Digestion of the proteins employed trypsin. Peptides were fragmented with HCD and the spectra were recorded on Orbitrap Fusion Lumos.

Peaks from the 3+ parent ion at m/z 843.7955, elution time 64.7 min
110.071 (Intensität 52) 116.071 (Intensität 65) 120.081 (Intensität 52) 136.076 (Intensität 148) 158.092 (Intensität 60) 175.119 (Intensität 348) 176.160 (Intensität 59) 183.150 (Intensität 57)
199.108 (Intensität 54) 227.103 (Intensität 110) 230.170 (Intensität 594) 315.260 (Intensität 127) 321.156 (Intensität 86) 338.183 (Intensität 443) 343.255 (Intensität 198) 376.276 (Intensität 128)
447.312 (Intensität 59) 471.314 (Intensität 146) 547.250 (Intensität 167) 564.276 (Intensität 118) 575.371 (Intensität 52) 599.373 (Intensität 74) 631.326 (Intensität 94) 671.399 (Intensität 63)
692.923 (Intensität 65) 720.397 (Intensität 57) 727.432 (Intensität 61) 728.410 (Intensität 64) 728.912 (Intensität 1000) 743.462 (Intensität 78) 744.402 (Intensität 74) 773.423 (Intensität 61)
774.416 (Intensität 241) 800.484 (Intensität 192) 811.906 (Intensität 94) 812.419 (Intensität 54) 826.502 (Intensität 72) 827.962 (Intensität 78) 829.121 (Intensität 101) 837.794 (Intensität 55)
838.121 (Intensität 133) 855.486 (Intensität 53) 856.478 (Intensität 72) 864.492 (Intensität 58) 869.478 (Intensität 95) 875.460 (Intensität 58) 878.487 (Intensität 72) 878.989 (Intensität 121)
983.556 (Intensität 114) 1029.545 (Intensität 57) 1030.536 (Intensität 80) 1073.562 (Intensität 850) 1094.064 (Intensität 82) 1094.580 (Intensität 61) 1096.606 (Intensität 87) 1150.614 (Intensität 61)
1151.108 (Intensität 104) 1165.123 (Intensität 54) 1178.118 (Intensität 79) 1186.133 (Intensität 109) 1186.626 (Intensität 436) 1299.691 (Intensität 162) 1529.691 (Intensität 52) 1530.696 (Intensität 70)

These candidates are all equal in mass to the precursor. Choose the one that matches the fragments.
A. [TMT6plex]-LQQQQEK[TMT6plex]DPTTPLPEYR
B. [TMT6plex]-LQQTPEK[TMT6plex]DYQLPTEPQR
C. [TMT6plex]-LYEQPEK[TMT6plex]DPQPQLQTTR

The answer is A. Matching the b and y ions to the spectrum gives 19 for A, 6 for B and 4 for C.

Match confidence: 99%
Fragment ions: 136.076 -> imm(Y) | 158.092 -> y1-NH3 | 175.119 -> y1 | 199.108 -> int PT | 227.103 -> int PE | 230.170 -> cleaved tag | 315.260 -> a1 | 321.156 -> y2-NH3 | 338.183 -> y2 | 343.255 -> b1 | 471.314 -> b2 | 547.250 -> y4-NH3 | 564.276 -> y4 | 599.373 -> b3 | 671.399 -> b7^2 | 720.397 -> b8-NH3^2 | 727.432 -> b4 | 728.912 -> b8^2 | 773.423 -> y11^2 | 774.416 -> y6 | 827.962 -> b10^2 | 837.794 -> precursor-H2O^3 | 838.121 -> precursor-NH3^3 | 855.486 -> b5 | 869.478 -> b11-H2O^2 | 875.460 -> y7 | 878.487 -> b11^2 | 878.989 -> b11^2 M+1 | 983.556 -> b13^2 | 1073.562 -> y9 | 1094.064 -> y16^2 | 1094.580 -> y16^2 M+1 | 1096.606 -> b15^2